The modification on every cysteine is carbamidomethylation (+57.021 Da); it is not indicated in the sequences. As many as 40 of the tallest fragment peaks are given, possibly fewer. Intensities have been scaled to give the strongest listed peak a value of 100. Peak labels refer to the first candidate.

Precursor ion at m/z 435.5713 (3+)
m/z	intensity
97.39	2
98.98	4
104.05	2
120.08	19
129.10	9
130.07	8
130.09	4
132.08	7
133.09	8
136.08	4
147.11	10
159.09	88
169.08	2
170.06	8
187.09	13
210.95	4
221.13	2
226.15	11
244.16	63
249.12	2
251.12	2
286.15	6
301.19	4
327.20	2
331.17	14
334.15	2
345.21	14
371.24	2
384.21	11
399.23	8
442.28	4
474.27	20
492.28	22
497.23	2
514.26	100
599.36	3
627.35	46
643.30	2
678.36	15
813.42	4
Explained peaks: 147.11 (y1); 244.16 (y2); 345.21 (y3); 492.28 (y4); 678.36 (y5); 286.15 (b2); 399.23 (b3); 514.26 (b4); 627.35 (b5); 129.10 (y1-H2O); 130.09 (y1-NH3); 226.15 (y2-H2O); 327.20 (y3-H2O); 474.27 (y4-H2O); 331.17 (y5-NH3^2); 497.23 (b4-NH3); 249.12 (b4-NH3^2); 371.24 (a3); 334.15 (int. WF); 120.08 (immonium F); 159.09 (immonium W)
Potential peptides:
- REIDLWFTPK 99%
Mods: none
Formula: C62H93N15O16
Precursor error: -0.3 ppm
Cleavages seen: 8 of 9
Species: Nezara viridula

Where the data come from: The sample under study is from Nezara viridula. Digestion enzyme: trypsin. Spectra were acquired on Q Exactive Plus.